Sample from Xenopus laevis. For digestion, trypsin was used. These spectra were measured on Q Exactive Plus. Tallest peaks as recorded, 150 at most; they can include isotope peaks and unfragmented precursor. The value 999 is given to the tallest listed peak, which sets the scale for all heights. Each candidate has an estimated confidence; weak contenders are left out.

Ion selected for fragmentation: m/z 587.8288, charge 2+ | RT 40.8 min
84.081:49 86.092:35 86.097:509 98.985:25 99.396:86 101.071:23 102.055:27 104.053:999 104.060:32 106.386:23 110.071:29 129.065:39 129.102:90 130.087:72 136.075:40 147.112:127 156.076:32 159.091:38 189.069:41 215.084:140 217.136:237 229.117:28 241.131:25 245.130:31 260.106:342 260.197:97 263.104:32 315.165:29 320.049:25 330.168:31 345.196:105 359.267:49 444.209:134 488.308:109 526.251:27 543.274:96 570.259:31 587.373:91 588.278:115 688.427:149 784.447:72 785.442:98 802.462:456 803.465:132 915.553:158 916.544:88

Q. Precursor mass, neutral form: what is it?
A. 1173.643 Da = 2 × (m/z − 1.00728).

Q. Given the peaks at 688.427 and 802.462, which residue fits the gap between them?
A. Gap of 114.035 observed, consistent with residue mass 114.043 for asparagine (N).

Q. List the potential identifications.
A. AGMINTVEVLK - 99%

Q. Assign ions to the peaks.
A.
m/z 147.112: y1
m/z 260.197: y2
m/z 359.267: y3
m/z 488.308: y4
m/z 688.427: y6
m/z 802.462: y7
m/z 915.553: y8
m/z 129.065: b2
m/z 260.106: b3
m/z 129.102: y1-H2O
m/z 130.087: y1-NH3
m/z 784.447: y7-H2O
m/z 785.442: y7-NH3
m/z 101.071: a2
m/z 189.069: internal-GM
m/z 217.136: internal-MI-CO
m/z 229.117: internal-VE
m/z 245.130: internal-MI
m/z 315.165: internal-NTV
m/z 330.168: internal-TVE
m/z 444.209: internal-NTVE
m/z 84.081: immonium K-NH3
m/z 86.097: immonium L/I
m/z 102.055: immonium E
m/z 104.053: immonium M
m/z 803.465: y7 isotope